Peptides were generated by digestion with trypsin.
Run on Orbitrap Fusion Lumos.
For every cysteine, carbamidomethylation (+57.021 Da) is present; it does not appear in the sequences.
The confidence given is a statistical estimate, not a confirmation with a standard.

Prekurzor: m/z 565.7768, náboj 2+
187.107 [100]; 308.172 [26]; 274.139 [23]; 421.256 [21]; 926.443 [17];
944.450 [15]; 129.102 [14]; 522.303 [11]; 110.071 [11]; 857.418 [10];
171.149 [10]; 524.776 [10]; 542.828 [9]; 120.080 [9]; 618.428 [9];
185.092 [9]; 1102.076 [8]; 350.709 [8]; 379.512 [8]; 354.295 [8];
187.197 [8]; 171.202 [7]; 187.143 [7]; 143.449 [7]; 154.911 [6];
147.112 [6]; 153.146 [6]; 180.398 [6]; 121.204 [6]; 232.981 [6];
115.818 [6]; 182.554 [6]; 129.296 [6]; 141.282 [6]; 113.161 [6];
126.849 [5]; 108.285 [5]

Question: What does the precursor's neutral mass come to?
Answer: Neutral mass = 2 × (m/z − 1.00728) = 1129.539 Da.

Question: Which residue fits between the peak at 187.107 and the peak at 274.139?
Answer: The peaks are 87.032 apart, matching serine (S) with residue mass 87.032.

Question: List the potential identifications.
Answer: GIHLTSTM(ox)SPA
Certainty: 99%

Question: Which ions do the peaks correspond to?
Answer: 110.07 = H immonium | 185.09 = internal SP | 187.11 = y(2) | 274.14 = y(3) | 308.17 = b(3) | 421.26 = b(4) | 522.30 = b(5) | 857.42 = b(8) | 926.44 = b(9)-H2O | 944.45 = b(9)

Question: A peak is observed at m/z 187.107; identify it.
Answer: mz=187.107; ion=y(2); description=the last 2 residues (PA), charge 1+

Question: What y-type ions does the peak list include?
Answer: y2 and y3.